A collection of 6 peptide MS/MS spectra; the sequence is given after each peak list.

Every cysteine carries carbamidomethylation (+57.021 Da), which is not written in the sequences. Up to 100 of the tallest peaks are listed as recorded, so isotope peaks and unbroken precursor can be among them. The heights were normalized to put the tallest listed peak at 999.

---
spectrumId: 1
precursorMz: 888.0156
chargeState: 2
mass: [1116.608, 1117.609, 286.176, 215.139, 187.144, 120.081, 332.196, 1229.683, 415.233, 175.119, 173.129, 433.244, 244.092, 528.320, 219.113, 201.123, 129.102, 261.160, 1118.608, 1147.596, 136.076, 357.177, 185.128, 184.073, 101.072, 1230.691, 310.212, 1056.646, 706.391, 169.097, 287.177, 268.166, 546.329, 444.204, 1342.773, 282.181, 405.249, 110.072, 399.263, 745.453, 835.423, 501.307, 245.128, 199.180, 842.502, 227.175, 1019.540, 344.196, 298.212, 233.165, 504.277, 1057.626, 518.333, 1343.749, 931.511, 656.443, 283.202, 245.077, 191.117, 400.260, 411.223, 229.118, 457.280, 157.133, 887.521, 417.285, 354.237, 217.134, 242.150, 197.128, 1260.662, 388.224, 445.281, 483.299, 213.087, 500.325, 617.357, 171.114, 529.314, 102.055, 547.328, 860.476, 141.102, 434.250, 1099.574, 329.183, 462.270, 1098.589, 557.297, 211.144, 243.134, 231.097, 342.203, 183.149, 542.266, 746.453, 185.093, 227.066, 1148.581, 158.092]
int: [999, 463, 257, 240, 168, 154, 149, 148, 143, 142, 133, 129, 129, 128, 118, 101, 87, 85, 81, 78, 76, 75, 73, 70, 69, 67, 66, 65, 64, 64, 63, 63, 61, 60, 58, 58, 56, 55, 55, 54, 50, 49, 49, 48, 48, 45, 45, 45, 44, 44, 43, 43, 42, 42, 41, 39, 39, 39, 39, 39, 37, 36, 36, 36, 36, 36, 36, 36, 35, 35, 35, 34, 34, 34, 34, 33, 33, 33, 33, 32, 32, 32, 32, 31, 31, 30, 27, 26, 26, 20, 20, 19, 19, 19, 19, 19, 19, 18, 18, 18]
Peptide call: TLAFLIPAIEMLSSLR - secure
Formula: C82H139N19O22S; Error: +5.8 ppm; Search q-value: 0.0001; From protein: ATP-dependent RNA helicase has-1 (has-1, Q7S2N9); Position in protein: 158-173; Precursor neutral mass: 1774.017 Da
Annotated peaks: 102.055 immonium E | 120.081 immonium F | 141.102 internal PA-CO | 157.133 internal LA-CO | 158.092 y1-NH3 | 169.097 internal PA | 173.129 internal LS-CO | 175.119 y1 | 183.149 internal IP-CO | 185.128 internal LA | 187.144 a2 | 191.117 internal AF-CO | 197.128 b2-H2O | 199.180 internal LI-CO | 201.123 internal LS | 211.144 internal IP | 215.139 b2 | 219.113 internal AF | 227.175 internal LI | 233.165 internal FL-CO | 243.134 internal IE | 261.160 internal FL | 268.166 b3-H2O | 282.181 internal IPA | 286.176 b3 | 287.177 b3 iso1 | 332.196 internal LAF | 405.249 a4 | 411.223 internal PAIE | 415.233 b4-H2O | 433.244 b4 | 434.250 b4 iso1 | 445.281 internal LAFL | 462.270 y4 | 518.333 a5 | 528.320 b5-H2O | 542.266 internal PAIEM | 546.329 b5 | 547.328 b5 iso1 | 706.391 y6 | 1098.589 y10-H2O | 1099.574 y10-NH3 | 1116.608 y10 | 1117.609 y10 iso1 | 1118.608 y10 iso2 | 1229.683 y11 | 1230.691 y11 iso1 | 1342.773 y12

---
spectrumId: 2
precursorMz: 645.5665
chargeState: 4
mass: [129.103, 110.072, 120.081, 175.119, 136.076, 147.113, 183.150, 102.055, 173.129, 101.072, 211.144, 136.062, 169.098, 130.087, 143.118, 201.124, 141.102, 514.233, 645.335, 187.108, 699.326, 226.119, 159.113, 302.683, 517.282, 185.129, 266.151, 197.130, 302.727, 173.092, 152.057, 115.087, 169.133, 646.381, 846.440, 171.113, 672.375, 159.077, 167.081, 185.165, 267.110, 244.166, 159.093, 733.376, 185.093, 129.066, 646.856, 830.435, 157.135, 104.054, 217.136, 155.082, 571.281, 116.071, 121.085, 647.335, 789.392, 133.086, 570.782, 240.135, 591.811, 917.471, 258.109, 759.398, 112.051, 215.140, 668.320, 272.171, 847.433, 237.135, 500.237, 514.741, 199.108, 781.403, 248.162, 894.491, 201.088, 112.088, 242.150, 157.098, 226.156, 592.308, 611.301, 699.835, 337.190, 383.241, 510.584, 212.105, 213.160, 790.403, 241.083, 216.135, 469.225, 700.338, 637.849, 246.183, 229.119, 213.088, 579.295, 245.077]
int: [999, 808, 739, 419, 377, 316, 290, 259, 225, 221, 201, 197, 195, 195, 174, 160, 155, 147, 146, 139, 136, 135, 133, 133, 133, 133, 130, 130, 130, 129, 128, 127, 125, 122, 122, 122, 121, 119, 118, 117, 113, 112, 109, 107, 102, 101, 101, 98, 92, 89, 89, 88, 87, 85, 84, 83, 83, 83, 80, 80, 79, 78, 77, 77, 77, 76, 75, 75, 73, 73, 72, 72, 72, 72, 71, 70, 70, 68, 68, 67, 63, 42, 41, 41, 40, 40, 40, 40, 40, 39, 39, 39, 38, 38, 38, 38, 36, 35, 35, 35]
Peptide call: HES(ph)PSKAPIIQEPPAASSSTTHVK - probable / HESPS(ph)KAPIIQEPPAASSSTTHVK - outside chance
Formula: C108H176N31O40P; Error: -2.3 ppm; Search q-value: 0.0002; From protein: Inner centromere protein ARK-binding domain-containing protein (NCU05211, Q7S9C3); Position in protein: 732-755; Precursor neutral mass: 2578.237 Da
Annotated peaks (best match): 101.072 immonium Q | 102.055 immonium E | 110.072 immonium H | 129.103 y1-H2O | 130.087 y1-NH3 | 147.113 y1 | 246.183 y2 | 267.110 b2 | 383.241 y3 | 514.233 b9 2+ | 570.782 b10 2+ | 571.281 b10 2+ iso1 | 591.811 y12 2+ | 592.308 y12 2+ iso1 | 611.301 y23 4+ | 647.335 y13-H2O 2+ | 672.375 y6 | 699.326 b12 2+ | 759.398 y7 | 846.440 y8 | 917.471 y9

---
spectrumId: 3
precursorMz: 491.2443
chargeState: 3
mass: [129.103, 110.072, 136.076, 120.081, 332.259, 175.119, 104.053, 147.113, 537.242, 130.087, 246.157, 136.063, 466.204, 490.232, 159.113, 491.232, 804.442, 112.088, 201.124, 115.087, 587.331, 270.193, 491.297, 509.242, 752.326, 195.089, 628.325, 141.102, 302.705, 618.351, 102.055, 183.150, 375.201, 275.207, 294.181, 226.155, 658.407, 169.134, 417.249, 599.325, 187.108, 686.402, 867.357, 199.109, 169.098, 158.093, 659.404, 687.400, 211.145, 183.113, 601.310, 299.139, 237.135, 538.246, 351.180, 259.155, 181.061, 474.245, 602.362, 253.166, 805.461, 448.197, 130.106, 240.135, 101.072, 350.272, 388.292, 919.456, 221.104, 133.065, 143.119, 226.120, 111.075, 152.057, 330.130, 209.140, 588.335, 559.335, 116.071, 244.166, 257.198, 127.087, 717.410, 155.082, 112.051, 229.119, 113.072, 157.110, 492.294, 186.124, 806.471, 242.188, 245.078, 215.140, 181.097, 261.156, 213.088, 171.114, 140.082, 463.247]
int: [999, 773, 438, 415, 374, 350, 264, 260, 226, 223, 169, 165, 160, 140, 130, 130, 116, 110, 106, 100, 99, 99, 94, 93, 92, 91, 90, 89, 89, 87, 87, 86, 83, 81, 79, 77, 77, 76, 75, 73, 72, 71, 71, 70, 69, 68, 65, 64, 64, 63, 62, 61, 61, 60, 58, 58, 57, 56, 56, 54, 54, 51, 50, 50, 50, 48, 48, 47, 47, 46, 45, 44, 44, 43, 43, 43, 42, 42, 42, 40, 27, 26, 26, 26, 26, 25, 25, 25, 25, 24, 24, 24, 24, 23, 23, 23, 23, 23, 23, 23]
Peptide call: HGGVDAMSVDDLKK - secure
Formula: C61H102N18O22S; Error: -1.8 ppm; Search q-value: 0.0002; From protein: Large ribosomal subunit protein uL1 (crp-74, Q7RZS0); Position in protein: 79-92; Precursor neutral mass: 1470.711 Da
Annotated peaks: 104.053 immonium M | 110.072 immonium H | 111.075 immonium H iso1 | 129.103 y1-H2O | 130.087 y1-NH3 | 130.106 y1-H2O iso1 | 147.113 y1 | 195.089 b2 | 257.198 y2-H2O | 275.207 y2 | 330.130 internal VDD | 351.180 b4 | 388.292 y3 | 448.197 b5-H2O | 466.204 b5 | 537.242 b6 | 538.246 b6 iso1 | 601.310 y5-NH3 | 618.351 y5 | 717.410 y6 | 804.442 y7

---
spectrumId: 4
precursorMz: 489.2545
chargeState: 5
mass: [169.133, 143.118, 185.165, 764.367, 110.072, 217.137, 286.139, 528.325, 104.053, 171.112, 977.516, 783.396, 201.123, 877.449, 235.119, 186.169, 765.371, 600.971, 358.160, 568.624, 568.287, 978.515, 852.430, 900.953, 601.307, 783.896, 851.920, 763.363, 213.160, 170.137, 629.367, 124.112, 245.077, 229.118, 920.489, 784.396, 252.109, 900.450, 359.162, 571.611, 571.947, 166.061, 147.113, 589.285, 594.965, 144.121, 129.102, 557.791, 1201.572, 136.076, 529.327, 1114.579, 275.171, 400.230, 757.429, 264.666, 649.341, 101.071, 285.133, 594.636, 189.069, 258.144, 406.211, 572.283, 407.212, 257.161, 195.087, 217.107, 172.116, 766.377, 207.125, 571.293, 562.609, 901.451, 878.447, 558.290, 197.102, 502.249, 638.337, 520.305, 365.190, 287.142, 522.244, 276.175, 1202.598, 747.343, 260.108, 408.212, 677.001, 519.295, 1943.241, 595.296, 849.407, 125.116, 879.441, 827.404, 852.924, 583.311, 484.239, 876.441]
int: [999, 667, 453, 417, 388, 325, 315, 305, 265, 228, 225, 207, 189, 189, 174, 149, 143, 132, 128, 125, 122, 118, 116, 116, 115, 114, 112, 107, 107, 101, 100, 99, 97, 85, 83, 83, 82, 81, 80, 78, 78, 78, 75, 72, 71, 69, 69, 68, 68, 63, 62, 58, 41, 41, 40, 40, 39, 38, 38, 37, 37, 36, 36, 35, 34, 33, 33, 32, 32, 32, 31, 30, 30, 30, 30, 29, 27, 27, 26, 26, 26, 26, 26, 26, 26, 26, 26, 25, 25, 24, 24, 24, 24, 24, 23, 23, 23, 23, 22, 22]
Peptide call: LMGLDLPHGGHLSHGYQTPQRK - probable
Formula: C107H168N34O30S; Error: -1.0 ppm; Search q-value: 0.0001; From protein: Serine hydroxymethyltransferase, cytosolic (for, P34898); Position in protein: 130-151; Precursor neutral mass: 2441.236 Da
Annotated peaks: 101.071 immonium Q | 104.053 immonium M | 110.072 immonium H | 129.102 y1-H2O | 136.076 immonium Y | 147.113 y1 | 217.137 a2 | 252.109 internal HGG | 264.666 y4 2+ | 286.139 internal GLD | 287.142 internal GLD iso1 | 365.190 internal GGHL | 528.325 y4 | 529.327 y4 iso1 | 557.791 y9 2+ | 558.290 y9 2+ iso1 | 562.609 b16 3+ | 568.287 y15 3+ | 568.624 y15 3+ iso1 | 629.367 y5 | 638.337 y17 3+ | 649.341 y11-NH3 2+ | 757.429 y6 | 783.396 y14 2+ | 783.896 y14 2+ iso1 | 784.396 y14 2+ iso2 | 851.920 y15 2+ | 877.449 b8 | 878.447 b8 iso1 | 900.450 y16 2+ | 900.953 y16 2+ iso1 | 901.451 y16 2+ iso2 | 920.489 y7 | 977.516 y8 | 978.515 y8 iso1 | 1114.579 y9

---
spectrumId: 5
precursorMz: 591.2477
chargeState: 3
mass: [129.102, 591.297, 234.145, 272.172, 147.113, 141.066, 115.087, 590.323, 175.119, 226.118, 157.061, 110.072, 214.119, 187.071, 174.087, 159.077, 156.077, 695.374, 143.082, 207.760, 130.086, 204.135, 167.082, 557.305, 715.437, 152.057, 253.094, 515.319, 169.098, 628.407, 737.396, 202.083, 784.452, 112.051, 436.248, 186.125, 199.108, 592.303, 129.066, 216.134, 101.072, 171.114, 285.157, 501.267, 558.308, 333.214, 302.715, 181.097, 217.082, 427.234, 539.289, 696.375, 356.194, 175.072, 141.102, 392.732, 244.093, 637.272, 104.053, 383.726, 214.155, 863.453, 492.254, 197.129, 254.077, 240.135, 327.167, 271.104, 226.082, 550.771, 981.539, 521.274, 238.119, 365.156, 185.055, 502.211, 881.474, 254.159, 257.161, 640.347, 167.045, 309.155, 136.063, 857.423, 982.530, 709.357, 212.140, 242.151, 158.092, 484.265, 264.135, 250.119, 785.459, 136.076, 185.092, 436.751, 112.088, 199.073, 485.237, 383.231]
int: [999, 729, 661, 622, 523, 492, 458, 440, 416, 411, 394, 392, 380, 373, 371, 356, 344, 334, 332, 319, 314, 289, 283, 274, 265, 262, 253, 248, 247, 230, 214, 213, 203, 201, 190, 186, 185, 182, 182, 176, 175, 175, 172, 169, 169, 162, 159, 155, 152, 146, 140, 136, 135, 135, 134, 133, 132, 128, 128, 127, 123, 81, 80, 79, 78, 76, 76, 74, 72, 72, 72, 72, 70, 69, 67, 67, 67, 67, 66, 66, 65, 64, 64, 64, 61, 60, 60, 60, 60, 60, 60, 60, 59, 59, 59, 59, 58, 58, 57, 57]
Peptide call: AAAAAAAAAS(ph)NET(ph)PAPEK - probable
Formula: C67H112N20O32P2; Error: -0.8 ppm; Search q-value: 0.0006; From protein: Urease accessory protein (NCU01259, Q1K6R4); Position in protein: 97-114; Precursor neutral mass: 1770.721 Da
Annotated peaks: 115.087 a2 | 129.102 y1-H2O | 130.086 y1-NH3 | 143.082 b2 | 147.113 y1 | 186.125 a3 | 214.119 b3 | 257.161 a4 | 285.157 b4 | 356.194 b5 | 427.234 b6 | 640.347 b9 | 709.357 b10-H3PO4

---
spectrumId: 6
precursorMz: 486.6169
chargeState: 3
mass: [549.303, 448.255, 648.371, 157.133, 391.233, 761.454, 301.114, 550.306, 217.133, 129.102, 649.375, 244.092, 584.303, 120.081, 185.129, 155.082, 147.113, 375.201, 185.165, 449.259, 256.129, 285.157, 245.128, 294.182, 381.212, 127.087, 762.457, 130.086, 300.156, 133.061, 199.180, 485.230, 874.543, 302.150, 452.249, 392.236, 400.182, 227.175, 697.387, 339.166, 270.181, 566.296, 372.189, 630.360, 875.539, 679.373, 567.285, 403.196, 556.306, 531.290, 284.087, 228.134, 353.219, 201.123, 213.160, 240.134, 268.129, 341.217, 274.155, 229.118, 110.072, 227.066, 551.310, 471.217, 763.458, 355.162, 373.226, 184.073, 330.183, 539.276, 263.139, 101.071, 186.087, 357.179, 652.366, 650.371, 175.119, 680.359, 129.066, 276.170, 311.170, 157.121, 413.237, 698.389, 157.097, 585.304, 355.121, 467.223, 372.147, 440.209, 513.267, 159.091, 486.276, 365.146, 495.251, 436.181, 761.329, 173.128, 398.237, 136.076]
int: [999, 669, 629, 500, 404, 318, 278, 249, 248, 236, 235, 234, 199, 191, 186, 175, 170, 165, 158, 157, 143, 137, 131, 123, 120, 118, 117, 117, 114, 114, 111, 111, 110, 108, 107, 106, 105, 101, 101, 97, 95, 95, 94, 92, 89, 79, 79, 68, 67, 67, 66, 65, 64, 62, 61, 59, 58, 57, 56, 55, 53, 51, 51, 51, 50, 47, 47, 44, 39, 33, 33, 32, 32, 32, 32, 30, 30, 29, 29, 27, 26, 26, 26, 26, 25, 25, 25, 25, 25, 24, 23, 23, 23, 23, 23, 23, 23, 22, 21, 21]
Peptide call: ALDQGVLLVTGPFK - secure
Formula: C68H112N16O19; Error: -0.1 ppm; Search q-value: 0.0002; From protein: 60S ribosomal protein L6 (NCU02707, Q7SH22); Position in protein: 77-90; Precursor neutral mass: 1456.829 Da
Annotated peaks: 101.071 immonium Q | 120.081 immonium F | 127.087 internal GP-CO | 129.102 y1-H2O | 130.086 y1-NH3 | 147.113 y1 | 155.082 internal GP | 157.097 internal GV | 157.133 a2 | 173.128 internal VT-CO | 185.129 b2 | 185.165 internal VL-CO | 186.087 internal QG | 199.180 internal LL-CO | 201.123 internal VT | 213.160 internal VL | 217.133 internal PF-CO | 227.175 internal LL | 229.118 internal LD | 244.092 internal DQ | 245.128 internal PF | 256.129 internal TGP | 270.181 internal GVL | 276.170 y2-H2O | 285.157 internal QGV | 294.182 y2 | 300.156 b3 | 301.114 internal DQG | 302.150 internal GPF | 357.179 internal LDQ | 373.226 y3-H2O | 391.233 y3 | 392.236 y3 iso1 | 398.237 internal QGVL | 400.182 internal DQGV | 403.196 internal TGPF | 448.255 y4 | 449.259 y4 iso1 | 467.223 b5-H2O | 531.290 y5-H2O | 549.303 y5 | 550.306 y5 iso1 | 551.310 y5 iso2 | 556.306 a6 | 566.296 b6-H2O | 584.303 b6 | 585.304 b6 iso1 | 630.360 y6-H2O | 648.371 y6 | 649.375 y6 iso1 | 679.373 b7-H2O | 680.359 b7-NH3 | 697.387 b7 | 698.389 b7 iso1 | 761.454 y7 | 762.457 y7 iso1 | 763.458 y7 iso2 | 874.543 y8 | 875.539 y8 iso1

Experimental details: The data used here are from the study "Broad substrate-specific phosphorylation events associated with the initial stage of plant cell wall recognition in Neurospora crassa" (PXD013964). Species of origin: Neurospora crassa. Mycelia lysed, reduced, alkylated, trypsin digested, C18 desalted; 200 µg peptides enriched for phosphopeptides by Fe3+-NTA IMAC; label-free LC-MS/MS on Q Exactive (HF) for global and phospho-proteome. Proteolysis: trypsin.